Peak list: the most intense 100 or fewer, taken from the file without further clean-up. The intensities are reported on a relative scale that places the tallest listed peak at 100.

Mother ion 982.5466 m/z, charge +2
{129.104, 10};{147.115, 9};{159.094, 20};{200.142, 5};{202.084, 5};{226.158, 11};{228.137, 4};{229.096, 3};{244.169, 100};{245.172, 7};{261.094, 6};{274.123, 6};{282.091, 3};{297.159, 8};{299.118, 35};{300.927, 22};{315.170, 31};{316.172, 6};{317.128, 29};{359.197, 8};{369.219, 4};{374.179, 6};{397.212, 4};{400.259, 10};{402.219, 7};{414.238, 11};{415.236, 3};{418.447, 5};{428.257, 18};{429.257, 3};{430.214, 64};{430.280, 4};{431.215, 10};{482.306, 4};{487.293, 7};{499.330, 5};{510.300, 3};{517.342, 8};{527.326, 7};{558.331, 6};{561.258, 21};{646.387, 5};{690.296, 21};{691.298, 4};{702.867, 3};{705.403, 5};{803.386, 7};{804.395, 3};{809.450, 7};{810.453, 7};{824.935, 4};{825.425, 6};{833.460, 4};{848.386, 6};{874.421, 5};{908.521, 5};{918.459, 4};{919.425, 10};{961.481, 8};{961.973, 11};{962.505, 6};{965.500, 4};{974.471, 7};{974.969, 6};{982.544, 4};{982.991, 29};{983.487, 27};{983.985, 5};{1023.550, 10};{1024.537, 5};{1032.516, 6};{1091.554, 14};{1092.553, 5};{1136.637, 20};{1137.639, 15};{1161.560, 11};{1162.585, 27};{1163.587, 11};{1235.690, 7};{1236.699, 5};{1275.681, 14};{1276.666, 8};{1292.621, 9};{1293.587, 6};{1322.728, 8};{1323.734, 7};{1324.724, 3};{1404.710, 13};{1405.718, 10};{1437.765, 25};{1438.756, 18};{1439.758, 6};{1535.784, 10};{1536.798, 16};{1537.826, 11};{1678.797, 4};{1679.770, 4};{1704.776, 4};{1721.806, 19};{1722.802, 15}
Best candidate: ISNLVDSVLDVYETGVLK [0.99]
Intensity explained: 22% | Cleavages seen: 11 of 17 | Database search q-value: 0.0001 | Precursor neutral mass: 1963.079 Da | Stretches of unproven order: I1-N3, S7-V8, T14-L17
Peak labels:
- y1, 147.115
- y5, 517.342
- y6, 646.387
- y7, 809.450
- y8, 908.521
- y9, 1023.550
- y10, 1136.637
- y12, 1322.728
- y13, 1437.765
- b3, 315.170
- b4, 428.257
- b5, 527.326
- y1-18, 129.104
- y5-18, 499.330
- b3-18, 297.159
- b5-17, 510.300
- a4, 400.259
- prec^2+, 982.544
- SNLV internal, 414.238
- b3 isotope, 316.172
- b4 isotope, 429.257
- y7 isotope, 810.453
- y10 isotope, 1137.639
- y12 isotope, 1323.734

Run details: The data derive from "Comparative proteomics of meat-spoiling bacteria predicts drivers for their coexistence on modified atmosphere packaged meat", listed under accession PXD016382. Recorded for this sample: material: bacterial cells; medium: meat simulation medium; time: exponential growth phase. Proteins were cut into peptides with trypsin. Fragmentation: HCD; instrument: Q Exactive HF-X.